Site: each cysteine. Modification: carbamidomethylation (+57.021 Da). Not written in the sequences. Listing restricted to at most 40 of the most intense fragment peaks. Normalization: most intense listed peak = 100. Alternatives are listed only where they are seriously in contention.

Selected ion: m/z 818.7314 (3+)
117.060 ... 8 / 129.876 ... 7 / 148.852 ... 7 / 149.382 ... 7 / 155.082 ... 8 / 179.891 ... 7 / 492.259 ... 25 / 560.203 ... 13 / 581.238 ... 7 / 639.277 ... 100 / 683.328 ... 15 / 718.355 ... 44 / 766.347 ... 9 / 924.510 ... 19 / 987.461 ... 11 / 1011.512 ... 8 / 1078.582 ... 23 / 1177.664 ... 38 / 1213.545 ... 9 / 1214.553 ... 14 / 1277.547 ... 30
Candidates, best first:
* KIPLEDEVPGVPGEM(+15.99)EPEPGYR (prob. 60%)
Neutral mass: 2453.172 Da
Peak annotations: int. PG (155.08) | y4 (492.26) | int. PGEM(+15.99)E (560.20) | y11²⁺ (639.28) | int. PLEDEV (683.33) | y6 (718.36) | b8 (924.51) | b10 (1078.58) | b11 (1177.66) | y11 (1277.55)

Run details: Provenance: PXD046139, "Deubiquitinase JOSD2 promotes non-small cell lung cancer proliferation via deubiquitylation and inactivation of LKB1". The sample analysed here came from Homo sapiens. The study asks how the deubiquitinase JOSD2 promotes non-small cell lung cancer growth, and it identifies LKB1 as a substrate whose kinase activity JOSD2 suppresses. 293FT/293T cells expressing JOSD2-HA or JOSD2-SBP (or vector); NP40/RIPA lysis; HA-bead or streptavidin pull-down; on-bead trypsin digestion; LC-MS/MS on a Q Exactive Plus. Sample details: material: cell lysate affinity pull-down. Cleavage enzyme: trypsin. Instrument: Q Exactive Plus (fragmentation by HCD).